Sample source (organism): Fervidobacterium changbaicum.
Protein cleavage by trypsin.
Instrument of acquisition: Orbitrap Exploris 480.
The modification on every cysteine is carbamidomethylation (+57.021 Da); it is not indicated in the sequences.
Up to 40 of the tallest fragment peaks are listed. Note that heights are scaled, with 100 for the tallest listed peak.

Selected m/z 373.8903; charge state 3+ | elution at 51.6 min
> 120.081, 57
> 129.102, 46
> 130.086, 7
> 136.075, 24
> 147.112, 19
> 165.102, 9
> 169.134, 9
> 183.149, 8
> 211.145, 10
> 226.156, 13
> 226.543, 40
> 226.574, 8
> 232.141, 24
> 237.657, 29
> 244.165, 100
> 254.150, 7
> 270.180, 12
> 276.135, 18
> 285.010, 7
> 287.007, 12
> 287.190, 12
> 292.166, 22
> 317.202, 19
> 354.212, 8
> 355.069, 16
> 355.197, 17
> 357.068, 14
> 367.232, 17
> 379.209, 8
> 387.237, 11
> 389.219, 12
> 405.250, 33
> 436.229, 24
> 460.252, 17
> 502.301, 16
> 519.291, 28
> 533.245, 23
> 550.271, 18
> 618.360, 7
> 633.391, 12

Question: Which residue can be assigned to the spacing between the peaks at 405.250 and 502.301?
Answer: Gap: 97.051 | Match: proline (P) | Residue mass: 97.053

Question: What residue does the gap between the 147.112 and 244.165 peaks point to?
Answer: Gap 97.053: proline (P), residue mass 97.053.

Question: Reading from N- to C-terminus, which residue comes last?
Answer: Lysine (K)

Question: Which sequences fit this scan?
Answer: YKIPVFQPK 99%

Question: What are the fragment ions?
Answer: 147.11 (y(1) +K), 244.17 (y(2) +P), 519.29 (y(4) +FQ), 618.36 (y(5) +V), 292.17 (b(2) +YK), 405.25 (b(3) +I), 502.30 (b(4) +P), 129.10 (y(1)-H2O), 130.09 (y(1)-NH3), 226.16 (y(2)-H2O), 354.21 (y(3)-H2O), 355.20 (y(3)-NH3), 387.24 (b(3)-H2O), 183.15 (internal IP-CO), 211.15 (internal IP), 120.08 (F immonium), 136.08 (Y immonium)
Probable co-eluting peptide: M[Oxidation]KIAINGFGR/3 at m/z 374.87, with 232.14 (y(2)), 276.14 (b(2)), 379.21 (y(3)), 389.22 (b(3)), 436.23 (y(4)), 550.27 (y(5))